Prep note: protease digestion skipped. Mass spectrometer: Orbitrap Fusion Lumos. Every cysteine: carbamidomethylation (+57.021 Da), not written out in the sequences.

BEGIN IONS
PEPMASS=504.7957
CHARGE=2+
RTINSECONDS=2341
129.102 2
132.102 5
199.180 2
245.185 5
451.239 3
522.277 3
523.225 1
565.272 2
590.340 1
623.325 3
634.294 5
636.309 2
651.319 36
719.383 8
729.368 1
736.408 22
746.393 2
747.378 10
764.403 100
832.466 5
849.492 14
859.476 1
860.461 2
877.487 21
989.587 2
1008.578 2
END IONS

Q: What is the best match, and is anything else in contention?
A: KANHAELIL 0.98

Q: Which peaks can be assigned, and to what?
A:
b7	764.403
b6	651.319
a7	736.408
b8	877.487
a8	849.492
b7-NH3	747.378
y2	245.185
y1	132.102
b6-NH3	634.294
b5	522.277
a6	623.325
b4	451.239
b7-H2O	746.393
b8-NH3	860.461
p	1008.578
b8-H2O	859.476

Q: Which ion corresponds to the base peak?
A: The peak at m/z 764.403 is b7: the first 7 residues (KANHAEL), charge 1+.

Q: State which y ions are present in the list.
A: y1 and y2.